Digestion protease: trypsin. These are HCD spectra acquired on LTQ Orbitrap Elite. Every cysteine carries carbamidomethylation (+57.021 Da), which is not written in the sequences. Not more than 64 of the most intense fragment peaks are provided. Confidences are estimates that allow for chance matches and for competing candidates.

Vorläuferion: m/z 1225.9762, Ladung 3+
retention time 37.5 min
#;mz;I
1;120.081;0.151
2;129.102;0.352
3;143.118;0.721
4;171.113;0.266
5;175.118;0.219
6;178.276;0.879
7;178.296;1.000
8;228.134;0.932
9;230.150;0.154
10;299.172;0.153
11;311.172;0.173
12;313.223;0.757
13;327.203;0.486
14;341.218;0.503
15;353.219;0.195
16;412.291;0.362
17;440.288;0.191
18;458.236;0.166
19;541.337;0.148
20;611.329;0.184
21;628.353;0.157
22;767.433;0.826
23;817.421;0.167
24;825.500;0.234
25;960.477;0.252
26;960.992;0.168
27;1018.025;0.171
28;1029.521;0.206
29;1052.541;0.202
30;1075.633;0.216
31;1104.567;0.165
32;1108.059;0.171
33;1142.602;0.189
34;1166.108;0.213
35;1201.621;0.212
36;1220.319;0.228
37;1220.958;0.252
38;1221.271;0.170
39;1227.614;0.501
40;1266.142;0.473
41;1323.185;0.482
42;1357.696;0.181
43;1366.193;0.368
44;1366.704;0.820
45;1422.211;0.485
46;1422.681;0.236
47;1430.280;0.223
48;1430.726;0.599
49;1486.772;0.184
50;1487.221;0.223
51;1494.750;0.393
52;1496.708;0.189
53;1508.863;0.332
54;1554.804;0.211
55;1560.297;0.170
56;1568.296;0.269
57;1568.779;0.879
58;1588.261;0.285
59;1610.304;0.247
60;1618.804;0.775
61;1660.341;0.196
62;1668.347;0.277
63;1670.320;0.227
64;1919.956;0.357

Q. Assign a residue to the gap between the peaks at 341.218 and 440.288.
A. The gap equals 99.070 and corresponds to valine (V), which has a residue mass of 99.068.

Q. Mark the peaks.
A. [(611.33, "y5"), (767.43, "y6"), (1029.52, "y8"), (1142.60, "y9"), (628.35, "y10²⁺"), (1554.80, "y13"), (1919.96, "y16"), (960.48, "y16²⁺"), (1052.54, "y18²⁺"), (1166.11, "y20²⁺"), (1201.62, "y21²⁺"), (1266.14, "y22²⁺"), (1366.19, "y24²⁺"), (1494.75, "y26²⁺"), (1568.30, "y27²⁺"), (1618.80, "y28²⁺"), (1668.35, "y29²⁺"), (171.11, "b2"), (228.13, "b3"), (341.22, "b4"), (440.29, "b5"), (541.34, "b6"), (129.10, "y1-H2O"), (1366.70, "y11-NH3"), (1108.06, "y19-NH3²⁺"), (1357.70, "y24-NH3²⁺"), (1610.30, "y28-NH3²⁺"), (143.12, "a2"), (313.22, "a4"), (412.29, "a5"), (299.17, "internal AVQ"), (120.08, "imm(F)")]

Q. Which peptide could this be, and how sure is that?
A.
#1 GIGIVTFEQSIEAVQAISMFNGQLLFDRPMHVK, probability 98%

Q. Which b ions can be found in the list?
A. b2, b3, b4, b5 and b6.